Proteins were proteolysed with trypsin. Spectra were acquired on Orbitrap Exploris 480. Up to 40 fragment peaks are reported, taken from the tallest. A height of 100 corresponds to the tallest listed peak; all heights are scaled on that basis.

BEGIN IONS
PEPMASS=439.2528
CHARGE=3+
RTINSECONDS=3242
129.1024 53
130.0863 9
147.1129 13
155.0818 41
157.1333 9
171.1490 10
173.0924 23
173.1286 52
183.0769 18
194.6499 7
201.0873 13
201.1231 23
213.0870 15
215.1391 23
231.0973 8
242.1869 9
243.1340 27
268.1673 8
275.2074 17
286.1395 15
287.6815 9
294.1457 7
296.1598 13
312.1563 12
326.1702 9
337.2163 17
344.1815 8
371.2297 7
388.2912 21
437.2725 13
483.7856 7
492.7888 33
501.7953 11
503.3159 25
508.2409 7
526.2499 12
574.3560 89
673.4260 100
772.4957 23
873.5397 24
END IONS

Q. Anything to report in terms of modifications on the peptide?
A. Modifications to report: none.

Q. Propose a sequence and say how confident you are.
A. EALETVVADLKK
ID confidence: confident

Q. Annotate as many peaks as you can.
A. 129.1024 -> y1-H2O+, 130.0863 -> y1-NH3+, 147.1129 -> y1+, 173.0924 -> a2+, 173.1286 -> internal TV-CO, 183.0769 -> b2-H2O+, 194.6499 -> y3++, 201.0873 -> b2+, 201.1231 -> internal TV, 213.0870 -> internal ET-H2O, 215.1391 -> internal LE-CO, 231.0973 -> internal ET, 242.1869 -> internal LK, 243.1340 -> internal LE, 275.2074 -> y2+, 286.1395 -> internal VAD, 287.6815 -> y5++, 296.1598 -> b3-H2O+, 326.1702 -> internal LET-H2O, 337.2163 -> y6++, 344.1815 -> internal LET, 371.2297 -> internal TVVA, 388.2912 -> y3+, 437.2725 -> y8++, 492.7888 -> y9-H2O++, 501.7953 -> y9++, 503.3159 -> y4+, 526.2499 -> b5-H2O+, 574.3560 -> y5+, 673.4260 -> y6+, 772.4957 -> y7+, 873.5397 -> y8+

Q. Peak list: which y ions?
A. y1, y2, y3, y4, y5, y6, y7, y8 and y9.

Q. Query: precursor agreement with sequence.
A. The error is -2.2 ppm relative to the theoretical m/z of 439.2538.